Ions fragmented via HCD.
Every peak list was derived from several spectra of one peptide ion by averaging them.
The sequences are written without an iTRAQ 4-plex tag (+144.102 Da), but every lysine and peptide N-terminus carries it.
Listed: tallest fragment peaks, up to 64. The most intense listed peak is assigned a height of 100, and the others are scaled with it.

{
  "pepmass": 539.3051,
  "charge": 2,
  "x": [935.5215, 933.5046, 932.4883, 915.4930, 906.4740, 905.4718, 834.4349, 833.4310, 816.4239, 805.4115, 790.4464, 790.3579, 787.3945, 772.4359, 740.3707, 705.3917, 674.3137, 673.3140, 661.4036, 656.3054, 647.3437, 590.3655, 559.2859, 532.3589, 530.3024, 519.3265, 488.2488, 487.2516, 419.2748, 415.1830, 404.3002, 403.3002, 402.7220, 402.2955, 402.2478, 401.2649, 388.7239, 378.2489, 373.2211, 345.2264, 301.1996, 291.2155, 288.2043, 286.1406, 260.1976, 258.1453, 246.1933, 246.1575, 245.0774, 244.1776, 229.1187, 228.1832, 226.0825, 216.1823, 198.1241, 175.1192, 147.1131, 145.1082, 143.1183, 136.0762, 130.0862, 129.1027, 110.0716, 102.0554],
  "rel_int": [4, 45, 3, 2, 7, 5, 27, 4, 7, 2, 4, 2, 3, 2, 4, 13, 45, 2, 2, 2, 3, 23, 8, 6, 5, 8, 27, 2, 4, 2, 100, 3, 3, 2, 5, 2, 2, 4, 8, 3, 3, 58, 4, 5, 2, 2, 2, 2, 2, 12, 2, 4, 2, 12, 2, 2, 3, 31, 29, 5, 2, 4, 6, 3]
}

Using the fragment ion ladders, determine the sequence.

Precursor m/z 539.3051, charge 2+, neutral mass 1076.596 Da.

y series, read from the C-terminus, beginning at water plus a proton (19.018):
y1 291.2155: +272.1977 = K(+144.10)
y2 404.3002: +113.0847 = L/I
y3 519.3265: +115.0263 = D
y4 590.3655: +71.0390 = A
y5 705.3917: +115.0262 = D
y6 834.4349: +129.0432 = E
Beyond the last y ion, up to the whole peptide (MH+): 243.17 = V with the terminal +144.10

b ions, from the N-terminus, starting at a proton (1.007):
b1 244.1776: +243.1703 = V with the terminal +144.10
b2 373.2211: +129.0435 = E
b3 488.2488: +115.0277 = D
b4 559.2859: +71.0371 = A
b5 674.3137: +115.0278 = D
b6 787.3945: +113.0808 = L/I
Last b ion to whole peptide (MH+, less water): 272.20 = K(+144.10)

Match: VEDADLK, calculated mass 1076.596 Da. The masses do not tell L from I, so that choice is not read from the ladders.

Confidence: 99%
Annotated peaks: imm E at 102.0554; cleaved tag at 145.1082; a1 at 216.1823; int DL at 229.1187; b1 at 244.1776; int ED at 245.0774; y1 at 291.2155; a2 at 345.2264; b2 at 373.2211; y2 at 404.3002; int DADL at 415.1830; b3 at 488.2488; y3 at 519.3265; p-H2O(2+) at 530.3024; b4 at 559.2859; y4 at 590.3655; b5-H2O at 656.3054; b5 at 674.3137; y5 at 705.3917; b6 at 787.3945; y6-H2O at 816.4239; y6 at 834.4349